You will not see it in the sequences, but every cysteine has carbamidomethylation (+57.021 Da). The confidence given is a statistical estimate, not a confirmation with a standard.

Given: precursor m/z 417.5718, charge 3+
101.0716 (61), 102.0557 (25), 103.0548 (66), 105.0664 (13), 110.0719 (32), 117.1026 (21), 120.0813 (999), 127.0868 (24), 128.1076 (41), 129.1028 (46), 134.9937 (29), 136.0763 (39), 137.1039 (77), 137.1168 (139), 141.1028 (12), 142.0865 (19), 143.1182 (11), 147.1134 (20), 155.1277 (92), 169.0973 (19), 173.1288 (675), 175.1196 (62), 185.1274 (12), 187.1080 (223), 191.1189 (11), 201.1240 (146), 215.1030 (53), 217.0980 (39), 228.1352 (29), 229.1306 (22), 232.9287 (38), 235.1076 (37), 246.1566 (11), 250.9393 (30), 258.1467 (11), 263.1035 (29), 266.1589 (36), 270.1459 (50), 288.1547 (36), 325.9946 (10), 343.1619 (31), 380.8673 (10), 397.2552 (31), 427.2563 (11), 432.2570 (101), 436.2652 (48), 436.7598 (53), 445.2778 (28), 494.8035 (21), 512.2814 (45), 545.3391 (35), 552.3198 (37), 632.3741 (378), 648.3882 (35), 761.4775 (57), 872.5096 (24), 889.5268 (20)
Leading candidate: FDVQLK(+8)DLEK(+8)
Probability correct: 99%
Mods: a heavy SILAC label on K6 and a heavy SILAC label on K10; Chemical formula: C44[13C]12H91N9[15N]4O18; Intensity explained: 42%; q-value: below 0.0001; Protein: Small ribosomal subunit protein uS8 (RPS15A, P62244); Neutral mass: 1249.694 Da; Stretches of unproven order: L8-E9
Fragment ions:
101.0716 61 imm. Q
102.0557 25 imm. E
103.0548 66 n/a
105.0664 13 n/a
110.0719 32 n/a
117.1026 21 n/a
120.0813 999 imm. F
127.0868 24 n/a
128.1076 41 n/a
129.1028 46 n/a
134.9937 29 n/a
136.0763 39 n/a
137.1039 77 n/a
137.1168 139 y1-H2O+
141.1028 12 n/a
142.0865 19 n/a
143.1182 11 n/a
147.1134 20 n/a
155.1277 92 y1+
169.0973 19 n/a
173.1288 675 n/a
175.1196 62 n/a
185.1274 12 n/a
187.1080 223 n/a
191.1189 11 n/a
201.1240 146 n/a
215.1030 53 n/a
217.0980 39 n/a
228.1352 29 n/a
229.1306 22 n/a
232.9287 38 n/a
235.1076 37 a2+
246.1566 11 n/a
250.9393 30 n/a
258.1467 11 n/a
263.1035 29 b2+
266.1589 36 y2-H2O+
270.1459 50 n/a
288.1547 36 n/a
325.9946 10 n/a
343.1619 31 int(DVQ)
380.8673 10 n/a
397.2552 31 y3+
427.2563 11 n/a
432.2570 101 n/a
436.2652 48 y7-H2O++
436.7598 53 y7-NH3++
445.2778 28 n/a
494.8035 21 y8++
512.2814 45 y4+
545.3391 35 n/a
552.3198 37 y9++
632.3741 378 n/a
648.3882 35 y5+
761.4775 57 y6+
872.5096 24 y7-NH3+
889.5268 20 y7+

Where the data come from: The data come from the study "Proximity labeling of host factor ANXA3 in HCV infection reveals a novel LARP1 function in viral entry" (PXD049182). Proteolysis: trypsin. How were the spectra acquired? On Q Exactive, using HCD.